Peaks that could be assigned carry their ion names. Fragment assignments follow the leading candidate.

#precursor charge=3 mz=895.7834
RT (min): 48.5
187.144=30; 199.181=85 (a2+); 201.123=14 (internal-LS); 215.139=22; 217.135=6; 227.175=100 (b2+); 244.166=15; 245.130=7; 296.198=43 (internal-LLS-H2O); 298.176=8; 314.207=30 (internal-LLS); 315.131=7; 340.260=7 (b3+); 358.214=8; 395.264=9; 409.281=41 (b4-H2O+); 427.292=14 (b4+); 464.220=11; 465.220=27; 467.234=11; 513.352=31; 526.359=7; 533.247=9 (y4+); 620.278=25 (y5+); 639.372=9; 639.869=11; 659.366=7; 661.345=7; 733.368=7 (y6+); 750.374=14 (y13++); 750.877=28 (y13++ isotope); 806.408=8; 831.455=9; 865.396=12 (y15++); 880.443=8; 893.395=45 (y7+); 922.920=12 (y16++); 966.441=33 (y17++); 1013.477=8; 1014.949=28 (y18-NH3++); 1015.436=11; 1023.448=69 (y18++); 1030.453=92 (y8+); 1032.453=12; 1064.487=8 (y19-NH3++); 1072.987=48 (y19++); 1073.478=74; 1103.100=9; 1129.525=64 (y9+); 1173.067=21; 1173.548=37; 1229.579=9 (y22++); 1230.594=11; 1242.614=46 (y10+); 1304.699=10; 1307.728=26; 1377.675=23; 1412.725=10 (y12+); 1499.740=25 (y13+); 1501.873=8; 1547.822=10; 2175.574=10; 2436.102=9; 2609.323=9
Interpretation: LLLSLVNSDDDSGLLVHC[Carbamidomethyl]ISGWDR picked at isotope +1, probable
From protein: Phosphatidylinositol-3,5-bisphosphate 3-phosphatase MTMR14 (MTMR14, Q8NCE2); Residues: 313-336; Stretches of unproven order: G13-L14, G21-R24

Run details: Organism: Homo sapiens. Recorded for this sample: run type: fraction series; strain: MHCC97H; material: cells; health: hepatocellular carcinoma; method: Q Exactive, data-dependent LC-MS/MS; fraction: fraction 16. The peptide ions were fragmented by HCD.